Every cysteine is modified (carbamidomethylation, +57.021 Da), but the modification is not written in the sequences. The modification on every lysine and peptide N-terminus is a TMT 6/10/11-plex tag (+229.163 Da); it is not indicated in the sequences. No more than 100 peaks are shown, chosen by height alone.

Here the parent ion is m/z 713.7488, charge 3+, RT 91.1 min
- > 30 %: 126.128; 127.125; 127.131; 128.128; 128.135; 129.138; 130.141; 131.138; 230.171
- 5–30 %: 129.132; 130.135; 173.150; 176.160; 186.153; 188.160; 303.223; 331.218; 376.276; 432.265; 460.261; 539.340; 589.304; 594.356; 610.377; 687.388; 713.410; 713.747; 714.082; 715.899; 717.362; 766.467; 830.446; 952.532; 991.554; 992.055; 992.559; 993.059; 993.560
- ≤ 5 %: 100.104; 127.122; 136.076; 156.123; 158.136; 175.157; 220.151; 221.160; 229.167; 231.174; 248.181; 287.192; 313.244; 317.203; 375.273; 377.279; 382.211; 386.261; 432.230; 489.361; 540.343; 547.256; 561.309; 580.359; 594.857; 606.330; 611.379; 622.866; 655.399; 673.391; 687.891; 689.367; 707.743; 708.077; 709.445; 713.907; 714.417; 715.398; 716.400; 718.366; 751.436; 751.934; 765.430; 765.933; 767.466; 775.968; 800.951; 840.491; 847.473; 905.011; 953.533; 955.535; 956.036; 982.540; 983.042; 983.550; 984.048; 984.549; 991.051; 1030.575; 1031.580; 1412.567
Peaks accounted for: y1 (376.276); y2 (539.340); y3 (610.377); y4 (709.445); y5 (766.467); y7 (952.532); y8++ (655.399); y10++ (775.968); y11++ (840.491); y12++ (905.011); b1 (331.218); b2 (460.261); b3 (589.304); b4 (717.362); b5 (830.446); b6++ (594.356); b7++ (622.866); b8++ (687.388); b9++ (715.899); b10++ (765.430); b11++ (800.951); a1 (303.223); a2 (432.265); a3 (561.309); a4 (689.367); precursor-H2O+++ (707.743); precursor+++ (713.747); imm Y (136.076); cleaved tag (230.171); tag reporter (126.128); tag reporter (127.122); tag reporter (127.125); tag reporter (127.131); tag reporter (128.128); tag reporter (128.135); tag reporter (129.132); tag reporter (129.138); tag reporter (130.135); tag reporter (130.141); tag reporter (131.138); cleaved tag isotope (231.174); y1 isotope (377.279); y2 isotope (540.343); b6++ isotope (594.857); y3 isotope (611.379); b8++ isotope (687.891); precursor-H2O+++ isotope (708.077); precursor+++ isotope (714.082); precursor+++ 2nd isotope (714.417); b9++ isotope (716.400); b4 isotope (718.366); b10++ isotope (765.933); y5 isotope (767.466); y7 isotope (953.533)
Best hit: TEEQLKGEGVAYK
Confidence: 99%
Close rivals: n/a
Backbone bonds with an ion: 12 of 12 | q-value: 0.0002 | Protein: Dihydrolipoyl dehydrogenase (DLD1, R1FEK3) | Location: 389-401 | Species: Emiliania huxleyi | Neutral mass: 2138.225 Da | Residues whose order the peaks leave open: none

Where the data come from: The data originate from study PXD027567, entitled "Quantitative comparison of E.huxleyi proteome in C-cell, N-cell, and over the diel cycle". The sample originates from Emiliania huxleyi. Protease for the digest: trypsin. Data were collected with HCD fragmentation on Q Exactive HF.